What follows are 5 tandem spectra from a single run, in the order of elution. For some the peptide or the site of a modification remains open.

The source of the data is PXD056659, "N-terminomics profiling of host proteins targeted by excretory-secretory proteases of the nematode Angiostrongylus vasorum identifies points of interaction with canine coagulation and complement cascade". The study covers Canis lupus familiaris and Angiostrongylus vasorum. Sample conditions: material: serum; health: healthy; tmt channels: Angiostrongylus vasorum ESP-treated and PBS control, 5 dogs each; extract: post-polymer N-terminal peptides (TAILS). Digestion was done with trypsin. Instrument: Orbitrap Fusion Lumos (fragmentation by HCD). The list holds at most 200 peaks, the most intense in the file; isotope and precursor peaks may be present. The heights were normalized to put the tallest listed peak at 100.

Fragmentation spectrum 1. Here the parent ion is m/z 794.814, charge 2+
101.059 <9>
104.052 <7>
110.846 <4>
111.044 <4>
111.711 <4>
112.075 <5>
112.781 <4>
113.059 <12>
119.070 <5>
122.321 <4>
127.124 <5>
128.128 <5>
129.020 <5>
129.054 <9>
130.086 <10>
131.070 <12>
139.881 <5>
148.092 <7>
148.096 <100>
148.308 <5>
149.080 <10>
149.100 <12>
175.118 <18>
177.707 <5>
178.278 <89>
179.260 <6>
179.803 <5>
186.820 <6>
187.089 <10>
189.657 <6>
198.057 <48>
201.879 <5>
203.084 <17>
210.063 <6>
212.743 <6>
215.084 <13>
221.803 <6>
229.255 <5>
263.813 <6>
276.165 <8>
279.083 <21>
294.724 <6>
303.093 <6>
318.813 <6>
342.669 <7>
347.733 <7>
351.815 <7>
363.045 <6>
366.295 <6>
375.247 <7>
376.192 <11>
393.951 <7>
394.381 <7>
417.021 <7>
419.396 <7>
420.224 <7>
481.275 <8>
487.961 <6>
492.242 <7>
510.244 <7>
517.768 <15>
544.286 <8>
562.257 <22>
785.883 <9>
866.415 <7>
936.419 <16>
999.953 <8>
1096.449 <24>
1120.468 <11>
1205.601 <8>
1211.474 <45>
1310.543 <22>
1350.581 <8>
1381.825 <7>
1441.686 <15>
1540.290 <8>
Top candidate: unassigned

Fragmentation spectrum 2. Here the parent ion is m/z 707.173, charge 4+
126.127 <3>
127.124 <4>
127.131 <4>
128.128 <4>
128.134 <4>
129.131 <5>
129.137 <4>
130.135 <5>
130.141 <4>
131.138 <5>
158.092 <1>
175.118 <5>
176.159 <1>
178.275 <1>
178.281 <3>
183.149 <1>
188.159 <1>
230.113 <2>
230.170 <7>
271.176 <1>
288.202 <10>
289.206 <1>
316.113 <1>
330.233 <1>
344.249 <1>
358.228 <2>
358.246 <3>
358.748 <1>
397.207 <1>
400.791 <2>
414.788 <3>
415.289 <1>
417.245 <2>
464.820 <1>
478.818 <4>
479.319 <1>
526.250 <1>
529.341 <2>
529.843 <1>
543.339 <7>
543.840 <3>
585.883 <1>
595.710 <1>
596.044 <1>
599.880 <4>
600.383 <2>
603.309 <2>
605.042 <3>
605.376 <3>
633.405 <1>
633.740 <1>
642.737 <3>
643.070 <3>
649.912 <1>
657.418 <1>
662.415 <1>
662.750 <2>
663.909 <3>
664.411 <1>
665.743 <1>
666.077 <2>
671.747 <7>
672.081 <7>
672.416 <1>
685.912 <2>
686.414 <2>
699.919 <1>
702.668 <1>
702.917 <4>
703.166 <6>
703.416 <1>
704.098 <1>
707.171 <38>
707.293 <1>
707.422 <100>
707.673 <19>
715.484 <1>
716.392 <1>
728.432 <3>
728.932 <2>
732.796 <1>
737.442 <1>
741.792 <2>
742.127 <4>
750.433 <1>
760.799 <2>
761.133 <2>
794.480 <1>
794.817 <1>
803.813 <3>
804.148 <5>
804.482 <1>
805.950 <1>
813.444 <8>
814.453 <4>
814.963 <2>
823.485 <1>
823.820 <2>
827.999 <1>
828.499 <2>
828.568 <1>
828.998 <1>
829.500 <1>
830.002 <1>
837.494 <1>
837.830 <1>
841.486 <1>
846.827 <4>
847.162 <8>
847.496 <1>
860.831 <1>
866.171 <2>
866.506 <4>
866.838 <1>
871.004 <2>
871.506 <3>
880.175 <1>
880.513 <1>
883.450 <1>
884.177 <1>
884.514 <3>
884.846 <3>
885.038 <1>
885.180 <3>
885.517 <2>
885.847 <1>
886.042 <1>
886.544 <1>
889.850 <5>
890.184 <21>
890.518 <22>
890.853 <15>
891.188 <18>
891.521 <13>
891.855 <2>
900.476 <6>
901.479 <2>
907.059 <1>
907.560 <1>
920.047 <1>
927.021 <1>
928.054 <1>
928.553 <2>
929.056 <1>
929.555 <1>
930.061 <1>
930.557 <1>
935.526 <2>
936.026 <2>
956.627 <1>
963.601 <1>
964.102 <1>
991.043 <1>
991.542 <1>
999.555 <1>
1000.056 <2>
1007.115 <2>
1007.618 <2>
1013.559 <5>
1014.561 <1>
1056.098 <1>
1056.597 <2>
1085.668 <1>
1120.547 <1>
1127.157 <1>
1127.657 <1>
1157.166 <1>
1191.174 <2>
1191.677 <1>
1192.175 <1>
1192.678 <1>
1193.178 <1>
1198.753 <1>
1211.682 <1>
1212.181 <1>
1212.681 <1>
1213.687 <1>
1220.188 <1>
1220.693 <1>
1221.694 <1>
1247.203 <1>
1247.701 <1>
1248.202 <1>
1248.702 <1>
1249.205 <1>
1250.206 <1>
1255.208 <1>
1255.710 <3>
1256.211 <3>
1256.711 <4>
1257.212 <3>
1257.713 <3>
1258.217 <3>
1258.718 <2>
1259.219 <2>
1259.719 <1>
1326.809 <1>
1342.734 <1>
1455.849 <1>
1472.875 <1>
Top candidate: (tmt)-QK(tmt)LQELQEK(tmt)LSPLGEELR
Est. probability: 0.99
Calculated mass: 2824.6631 Da
Order not fixed by the main ion series: none
Annotation: y1+ 175.118; y2+ 288.202; y3+ 417.245; y5+ 603.309; y6+ 716.392; y7+ 813.444; y8+ 900.476; y9+ 1013.559; y10++ 685.912; y11++ 750.433; y13++ 871.004; y14++ 935.526; y15++ 999.555; y16++ 1056.098; y17+++ 823.485; b1+ 358.228; b2+ 715.484; b2++ 358.246; b3+ 828.568; b3++ 414.788; b4+ 956.627; b4++ 478.818; b5+ 1085.668; b5++ 543.339; b6+ 1198.753; b6++ 599.880; b7+ 1326.809; b7++ 663.909; b8+ 1455.849; b8++ 728.432; b9++ 907.059; b9+++ 605.042; b10++ 963.601; b10+++ 642.737; b11++ 1007.115; b11+++ 671.747; b12+++ 704.098; b13+++ 741.792; b14+++ 760.799; b15+++ 803.813; b16+++ 846.827; b17+++ 884.514; y1-NH3+ 158.092; y2-NH3+ 271.176; y8-NH3+ 883.450; y12-NH3++ 805.950; y15-NH3++ 991.043; a1+ 330.233; precursor-H2O++++ 702.668; precursor-NH3++++ 702.917; precursor++++ 707.171; internal-GEE 316.113; internal-PLGE 397.207; internal-PLGEE 526.250; intact tag 230.170; tag reporter 126.127; tag reporter 127.124; tag reporter 127.131; tag reporter 128.128; tag reporter 128.134; tag reporter 129.131; tag reporter 129.137; tag reporter 130.135; tag reporter 130.141; tag reporter 131.138; y2+ M+1 289.206; b2++ M+1 358.748; b3++ M+1 415.289; b4++ M+1 479.319; b5++ M+1 543.840; b6++ M+1 600.383; b9+++ M+1 605.376; b10+++ M+1 643.070; b7++ M+1 664.411; b11+++ M+1 672.081; b11+++ M+2 672.416; y10++ M+1 686.414; precursor-NH3++++ M+1 703.166; precursor-NH3++++ M+2 703.416; precursor++++ M+1 707.422; precursor++++ M+2 707.673; b8++ M+1 728.932; b13+++ M+1 742.127; b14+++ M+1 761.133; b15+++ M+1 804.148; b15+++ M+2 804.482; y7+ M+1 814.453; y17+++ M+1 823.820; b16+++ M+1 847.162; b16+++ M+2 847.496; y13++ M+1 871.506; b17+++ M+1 884.846; b17+++ M+2 885.180; b17+++ M+3 885.517; y8+ M+1 901.479; b9++ M+1 907.560; y14++ M+1 936.026; b10++ M+1 964.102; y15-NH3++ M+1 991.542; y15++ M+1 1000.056; b11++ M+1 1007.618; y9+ M+1 1014.561; y16++ M+1 1056.597

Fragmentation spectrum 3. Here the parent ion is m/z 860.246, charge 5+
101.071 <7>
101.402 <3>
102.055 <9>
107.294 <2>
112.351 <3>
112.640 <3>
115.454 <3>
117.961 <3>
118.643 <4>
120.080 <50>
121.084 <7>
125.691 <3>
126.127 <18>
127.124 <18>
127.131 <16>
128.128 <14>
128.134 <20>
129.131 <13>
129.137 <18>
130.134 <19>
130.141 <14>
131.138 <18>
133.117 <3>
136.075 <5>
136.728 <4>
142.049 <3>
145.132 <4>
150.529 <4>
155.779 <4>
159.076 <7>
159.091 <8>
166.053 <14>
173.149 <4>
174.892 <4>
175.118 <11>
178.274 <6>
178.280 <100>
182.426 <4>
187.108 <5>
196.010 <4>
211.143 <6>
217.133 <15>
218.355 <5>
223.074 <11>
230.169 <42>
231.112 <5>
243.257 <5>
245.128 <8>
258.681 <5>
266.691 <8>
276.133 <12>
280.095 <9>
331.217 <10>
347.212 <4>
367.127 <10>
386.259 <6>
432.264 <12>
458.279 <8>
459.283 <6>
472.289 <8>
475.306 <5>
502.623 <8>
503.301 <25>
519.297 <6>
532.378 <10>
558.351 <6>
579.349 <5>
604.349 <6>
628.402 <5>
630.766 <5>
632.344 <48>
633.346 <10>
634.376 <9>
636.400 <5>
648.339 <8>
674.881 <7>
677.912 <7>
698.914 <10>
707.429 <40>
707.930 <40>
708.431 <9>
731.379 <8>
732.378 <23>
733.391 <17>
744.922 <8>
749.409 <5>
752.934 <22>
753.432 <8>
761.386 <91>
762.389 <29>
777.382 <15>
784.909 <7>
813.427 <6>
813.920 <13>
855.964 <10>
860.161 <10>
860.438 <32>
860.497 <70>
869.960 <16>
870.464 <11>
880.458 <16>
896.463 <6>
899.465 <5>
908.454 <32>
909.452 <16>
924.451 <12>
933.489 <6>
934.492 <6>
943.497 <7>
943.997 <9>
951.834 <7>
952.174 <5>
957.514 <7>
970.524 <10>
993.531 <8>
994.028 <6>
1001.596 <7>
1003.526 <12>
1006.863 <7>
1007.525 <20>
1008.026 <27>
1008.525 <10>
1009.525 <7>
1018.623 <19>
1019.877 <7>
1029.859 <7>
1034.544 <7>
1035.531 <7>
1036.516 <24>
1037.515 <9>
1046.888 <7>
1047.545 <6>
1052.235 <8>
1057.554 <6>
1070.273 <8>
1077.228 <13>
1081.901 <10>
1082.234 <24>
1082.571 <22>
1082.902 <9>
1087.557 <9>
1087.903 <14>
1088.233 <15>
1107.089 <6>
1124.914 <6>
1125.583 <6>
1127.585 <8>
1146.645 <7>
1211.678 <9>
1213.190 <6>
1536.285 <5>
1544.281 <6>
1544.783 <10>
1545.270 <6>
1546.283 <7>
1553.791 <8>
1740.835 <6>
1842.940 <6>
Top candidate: none found

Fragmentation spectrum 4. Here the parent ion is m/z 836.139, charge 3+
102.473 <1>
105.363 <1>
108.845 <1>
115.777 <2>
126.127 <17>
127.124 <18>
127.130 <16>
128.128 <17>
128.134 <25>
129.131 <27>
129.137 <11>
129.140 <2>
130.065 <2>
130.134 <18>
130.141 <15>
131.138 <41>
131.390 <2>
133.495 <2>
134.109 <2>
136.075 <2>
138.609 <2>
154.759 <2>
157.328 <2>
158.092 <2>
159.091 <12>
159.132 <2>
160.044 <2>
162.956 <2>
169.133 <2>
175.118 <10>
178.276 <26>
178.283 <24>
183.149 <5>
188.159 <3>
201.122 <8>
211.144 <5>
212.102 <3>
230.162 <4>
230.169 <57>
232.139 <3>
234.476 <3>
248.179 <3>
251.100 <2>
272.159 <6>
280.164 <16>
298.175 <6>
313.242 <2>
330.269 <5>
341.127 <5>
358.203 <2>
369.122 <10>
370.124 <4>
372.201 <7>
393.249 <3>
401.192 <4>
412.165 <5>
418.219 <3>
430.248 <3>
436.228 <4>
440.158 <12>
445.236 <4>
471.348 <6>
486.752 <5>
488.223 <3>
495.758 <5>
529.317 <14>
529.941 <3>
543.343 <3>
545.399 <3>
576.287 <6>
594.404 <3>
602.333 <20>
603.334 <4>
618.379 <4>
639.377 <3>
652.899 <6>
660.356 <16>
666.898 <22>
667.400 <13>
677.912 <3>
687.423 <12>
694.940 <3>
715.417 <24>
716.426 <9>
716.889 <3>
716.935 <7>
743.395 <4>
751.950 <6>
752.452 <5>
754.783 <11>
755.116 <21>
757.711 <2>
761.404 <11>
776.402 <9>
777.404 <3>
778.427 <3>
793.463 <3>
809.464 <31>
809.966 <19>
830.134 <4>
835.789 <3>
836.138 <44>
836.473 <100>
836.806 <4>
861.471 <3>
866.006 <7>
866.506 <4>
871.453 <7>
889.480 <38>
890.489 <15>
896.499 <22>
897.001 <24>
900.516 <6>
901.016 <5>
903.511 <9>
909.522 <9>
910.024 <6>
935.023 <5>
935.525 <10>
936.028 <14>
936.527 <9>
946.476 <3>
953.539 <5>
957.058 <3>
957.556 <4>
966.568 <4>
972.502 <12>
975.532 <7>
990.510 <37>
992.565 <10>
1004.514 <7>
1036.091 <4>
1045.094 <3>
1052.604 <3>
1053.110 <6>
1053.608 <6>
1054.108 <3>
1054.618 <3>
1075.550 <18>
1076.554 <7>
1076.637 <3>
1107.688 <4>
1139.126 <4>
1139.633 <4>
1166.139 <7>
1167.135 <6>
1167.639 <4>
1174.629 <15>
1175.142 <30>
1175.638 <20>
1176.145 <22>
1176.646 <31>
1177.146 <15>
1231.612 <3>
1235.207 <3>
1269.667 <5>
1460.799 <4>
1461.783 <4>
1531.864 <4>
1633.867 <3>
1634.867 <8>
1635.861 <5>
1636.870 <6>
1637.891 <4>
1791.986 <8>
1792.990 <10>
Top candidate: (ac)-SDK(tmt)LPYK(tmt)VADISLASWGR
Est. probability: 0.99
Calculated mass: 2505.3997 Da
Order not fixed by the main ion series: S1-D2, P5-Y6, A14-S15
Annotation: y1+ 175.118; y2+ 232.139; y3+ 418.219; y5+ 576.287; y7+ 776.402; y8+ 889.480; y9+ 1004.514; y10+ 1075.550; y11+ 1174.629; y12+ 1531.864; y14+ 1791.986; y14++ 896.499; y16+++ 754.783; b3+ 602.333; b4+ 715.417; b6+ 975.532; b7++ 666.898; b9++ 751.950; b10++ 809.464; b11++ 866.006; b12++ 909.522; b15++ 1045.094; y1-NH3+ 158.092; y3-NH3+ 401.192; y4-NH3+ 488.223; b12-H2O++ 900.516; b13-H2O++ 957.058; b15-H2O++ 1036.091; a4+ 687.423; precursor-H2O+++ 830.134; precursor+++ 836.138; internal-SLA 272.159; internal-PYK(tmt) 618.379; internal-PYK(tmt)VAD 903.511; immonium Y 136.075; immonium W 159.091; intact tag 230.169; tag reporter 126.127; tag reporter 127.124; tag reporter 127.130; tag reporter 128.128; tag reporter 128.134; tag reporter 129.131; tag reporter 129.137; tag reporter 129.140; tag reporter 130.134; tag reporter 130.141; tag reporter 131.138; b3+ M+1 603.334; b7++ M+1 667.400; b4+ M+1 716.426; b9++ M+1 752.452; y16+++ M+1 755.116; y7+ M+1 777.404; b10++ M+1 809.966; precursor+++ M+1 836.473; precursor+++ M+2 836.806; b11++ M+1 866.506; y8+ M+1 890.489; y14++ M+1 897.001; b12-H2O++ M+1 901.016; b12++ M+1 910.024; b13-H2O++ M+1 957.556; y10+ M+1 1076.554; y11+ M+1 1175.638; y14+ M+1 1792.990

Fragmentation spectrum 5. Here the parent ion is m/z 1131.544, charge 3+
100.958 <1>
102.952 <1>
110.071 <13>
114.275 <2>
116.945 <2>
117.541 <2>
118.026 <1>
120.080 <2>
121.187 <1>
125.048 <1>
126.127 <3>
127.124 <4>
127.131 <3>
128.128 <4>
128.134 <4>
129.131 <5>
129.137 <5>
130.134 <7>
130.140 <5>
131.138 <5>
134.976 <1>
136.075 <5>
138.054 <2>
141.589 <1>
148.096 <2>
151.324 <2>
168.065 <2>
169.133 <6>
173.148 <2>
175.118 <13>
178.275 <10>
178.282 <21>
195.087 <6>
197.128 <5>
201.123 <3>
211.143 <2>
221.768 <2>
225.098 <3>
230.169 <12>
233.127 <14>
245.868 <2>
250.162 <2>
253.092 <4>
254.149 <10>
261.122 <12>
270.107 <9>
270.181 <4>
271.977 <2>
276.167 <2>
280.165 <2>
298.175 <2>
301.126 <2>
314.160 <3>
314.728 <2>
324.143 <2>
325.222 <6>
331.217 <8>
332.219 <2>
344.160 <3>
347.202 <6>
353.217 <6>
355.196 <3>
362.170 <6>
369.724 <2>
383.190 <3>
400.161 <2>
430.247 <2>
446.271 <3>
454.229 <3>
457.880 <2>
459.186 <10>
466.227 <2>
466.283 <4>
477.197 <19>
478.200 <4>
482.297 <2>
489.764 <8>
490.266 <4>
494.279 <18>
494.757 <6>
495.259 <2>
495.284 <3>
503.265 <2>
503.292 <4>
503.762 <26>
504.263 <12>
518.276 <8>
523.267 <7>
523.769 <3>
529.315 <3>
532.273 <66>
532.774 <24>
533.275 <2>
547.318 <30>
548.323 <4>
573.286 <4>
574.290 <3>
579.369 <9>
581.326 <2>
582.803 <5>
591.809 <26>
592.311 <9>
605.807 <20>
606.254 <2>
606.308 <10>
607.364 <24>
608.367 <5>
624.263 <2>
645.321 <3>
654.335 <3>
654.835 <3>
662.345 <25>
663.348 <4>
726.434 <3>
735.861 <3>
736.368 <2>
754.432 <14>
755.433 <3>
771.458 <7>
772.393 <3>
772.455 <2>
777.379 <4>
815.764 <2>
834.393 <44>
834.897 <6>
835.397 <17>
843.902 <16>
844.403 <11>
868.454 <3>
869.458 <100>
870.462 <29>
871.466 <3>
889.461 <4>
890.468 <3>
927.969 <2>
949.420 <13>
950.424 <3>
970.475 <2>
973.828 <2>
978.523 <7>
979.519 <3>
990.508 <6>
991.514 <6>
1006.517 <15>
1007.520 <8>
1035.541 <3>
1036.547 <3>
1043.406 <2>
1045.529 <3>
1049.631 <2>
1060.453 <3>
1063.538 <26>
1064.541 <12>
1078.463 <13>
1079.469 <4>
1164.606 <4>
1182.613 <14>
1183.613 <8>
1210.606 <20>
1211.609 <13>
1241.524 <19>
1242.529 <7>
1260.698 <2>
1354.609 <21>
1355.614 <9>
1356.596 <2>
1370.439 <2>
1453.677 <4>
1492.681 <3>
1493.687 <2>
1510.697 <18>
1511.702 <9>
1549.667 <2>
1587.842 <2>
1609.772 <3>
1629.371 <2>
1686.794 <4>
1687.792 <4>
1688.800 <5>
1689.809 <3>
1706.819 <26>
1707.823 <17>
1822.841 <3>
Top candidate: (tmt)-TYIFDHGFPYTDPVGVLYEDGDDTVATR
Est. probability: 0.99
Calculated mass: 3391.6088 Da
Order not fixed by the main ion series: T11-D12
Annotation: y1+ 175.118; y2+ 276.167; y3+ 347.202; y4+ 446.271; y5+ 547.318; y6+ 662.345; y7+ 777.379; y8+ 834.393; y9+ 949.420; y10+ 1078.463; y11+ 1241.524; y12+ 1354.609; y13+ 1453.677; y14+ 1510.697; y15+ 1609.772; y16+ 1706.819; b1+ 331.217; b2+ 494.279; b3+ 607.364; b4+ 754.432; b5+ 869.458; b6+ 1006.517; b6++ 503.762; b7+ 1063.538; b7++ 532.273; b8+ 1210.606; b8++ 605.807; b9++ 654.335; b10++ 735.861; b12+ 1686.794; b12++ 843.902; b15++ 970.475; y6-NH3+ 645.321; y10-H2O+ 1060.453; y14-H2O+ 1492.681; y16-H2O+ 1688.800; b6-H2O++ 494.757; b7-H2O+ 1045.529; b7-H2O++ 523.267; a2+ 466.283; a3+ 579.369; a4+ 726.434; a6+ 978.523; a7+ 1035.541; a8+ 1182.613; internal-PV-CO 169.133; internal-HG 195.087; internal-PV 197.128; internal-TV 201.123; internal-DH-CO 225.098; internal-PY-CO 233.127; internal-DH 253.092; internal-PVG 254.149; internal-PY 261.122; internal-GVL 270.181; internal-PYT-H2O 344.160; internal-PVGV 353.217; internal-PYT 362.170; internal-FDH 400.161; internal-PYTD 477.197; immonium H 110.071; immonium F 120.080; immonium Y 136.075; intact tag 230.169; tag reporter 126.127; tag reporter 127.124; tag reporter 127.131; tag reporter 128.128; tag reporter 128.134; tag reporter 129.131; tag reporter 129.137; tag reporter 130.134; tag reporter 130.140; tag reporter 131.138; b1+ M+1 332.219; internal-PYTD M+1 478.200; b6-H2O++ M+1 495.259; b2+ M+1 495.284; b6++ M+1 504.263; b7-H2O++ M+1 523.769; b7++ M+1 532.774; b7++ M+2 533.275; y5+ M+1 548.323; b8++ M+1 606.308; b3+ M+1 608.367; b9++ M+1 654.835; y6+ M+1 663.348; b10++ M+1 736.368; b4+ M+1 755.433; y8+ M+1 835.397; b12++ M+1 844.403; b5+ M+1 870.462; b5+ M+2 871.466; y9+ M+1 950.424; a6+ M+1 979.519; b6+ M+1 1007.520; a7+ M+1 1036.547; b7+ M+1 1064.541; y10+ M+1 1079.469; a8+ M+1 1183.613; b8+ M+1 1211.609; y11+ M+1 1242.529; y12+ M+1 1355.614; y14-H2O+ M+1 1493.687; y14+ M+1 1511.702; b12+ M+1 1687.792; y16-H2O+ M+1 1689.809; y16+ M+1 1707.823